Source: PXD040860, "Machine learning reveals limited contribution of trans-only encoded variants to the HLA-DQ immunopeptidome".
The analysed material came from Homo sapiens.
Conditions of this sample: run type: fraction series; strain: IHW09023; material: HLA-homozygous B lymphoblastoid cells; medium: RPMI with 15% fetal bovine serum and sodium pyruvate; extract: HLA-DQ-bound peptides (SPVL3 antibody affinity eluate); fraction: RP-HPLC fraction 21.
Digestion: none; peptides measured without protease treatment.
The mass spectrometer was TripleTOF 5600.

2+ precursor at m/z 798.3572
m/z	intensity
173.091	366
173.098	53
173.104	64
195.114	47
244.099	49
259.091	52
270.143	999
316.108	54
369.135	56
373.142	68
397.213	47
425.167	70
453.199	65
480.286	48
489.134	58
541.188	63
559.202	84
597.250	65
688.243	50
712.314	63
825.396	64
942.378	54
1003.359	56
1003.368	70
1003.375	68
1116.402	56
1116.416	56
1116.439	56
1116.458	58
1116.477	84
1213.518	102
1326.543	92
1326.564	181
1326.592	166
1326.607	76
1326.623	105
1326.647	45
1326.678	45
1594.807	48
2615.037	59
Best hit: GEEGEAGDEELPLPPG, 85%
Theoretical neutral mass: 1594.6999 Da | Mass error: -0.0 ppm | Share of listed intensity explained: 49% | From protein: Phosphatidylinositol 4-kinase type 2-beta (PI4K2B, Q8TCG2) | Organism: Homo sapiens | Measured neutral mass: 1594.700 Da
Peak labels: 173.091: y2, 195.114: int. PP, 259.091: int. EE, 270.143: y3, 316.108: b3, 373.142: b4, 480.286: y5, 1003.359: b10, 1116.439: b11, 1326.564: b13